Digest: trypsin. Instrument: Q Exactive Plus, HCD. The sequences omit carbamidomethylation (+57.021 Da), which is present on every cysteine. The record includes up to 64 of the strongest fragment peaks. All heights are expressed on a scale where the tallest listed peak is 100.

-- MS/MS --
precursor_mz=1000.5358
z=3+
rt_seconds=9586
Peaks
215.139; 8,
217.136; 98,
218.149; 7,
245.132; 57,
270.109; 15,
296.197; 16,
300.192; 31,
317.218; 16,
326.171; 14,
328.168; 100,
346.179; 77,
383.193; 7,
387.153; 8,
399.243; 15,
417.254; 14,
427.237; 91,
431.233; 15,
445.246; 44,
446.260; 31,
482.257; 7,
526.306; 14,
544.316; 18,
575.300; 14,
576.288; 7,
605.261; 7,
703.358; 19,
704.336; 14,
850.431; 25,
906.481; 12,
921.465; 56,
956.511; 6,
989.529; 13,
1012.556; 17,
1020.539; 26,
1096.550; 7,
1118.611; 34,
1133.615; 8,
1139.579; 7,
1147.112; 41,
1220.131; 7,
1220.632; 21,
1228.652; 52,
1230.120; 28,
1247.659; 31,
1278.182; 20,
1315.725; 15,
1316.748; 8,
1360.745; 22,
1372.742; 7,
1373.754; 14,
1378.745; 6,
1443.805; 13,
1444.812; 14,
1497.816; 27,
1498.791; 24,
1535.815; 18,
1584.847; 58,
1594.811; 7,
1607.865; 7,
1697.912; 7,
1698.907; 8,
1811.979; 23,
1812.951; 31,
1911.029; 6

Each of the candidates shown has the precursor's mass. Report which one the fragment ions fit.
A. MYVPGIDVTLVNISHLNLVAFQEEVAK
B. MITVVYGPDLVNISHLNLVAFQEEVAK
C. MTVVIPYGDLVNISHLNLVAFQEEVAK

B: MITVVYGPDLVNISHLNLVAFQEEVAK. Totals of matched b and y ions: 18 for A, 26 for B and 21 for C.

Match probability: 99%
Marked peaks:
mz,ion
215.139,int(IT)
217.136,a2
218.149,y2
245.132,b2
270.109,int(GPD)
300.192,y3-NH3
317.218,y3
326.171,int(PDL)
328.168,b3-H2O
346.179,b3
383.193,int(GPDL)
387.153,int(QEE)
417.254,a4
427.237,b4-H2O
445.246,b4
446.260,y4
526.306,b5-H2O
544.316,b5
575.300,y5
703.358,y6
850.431,y7
906.481,y16++
921.465,y8
1012.556,y18++
1020.539,y9
1118.611,y20++
1133.615,y10
1147.112,y21++
1220.131,y22-NH3++
1228.652,y22++
1247.659,y11
1278.182,y23++
1360.745,y12
1497.816,y13
1584.847,y14
1697.912,y15
1698.907,y15 13C
1811.979,y16
1911.029,y17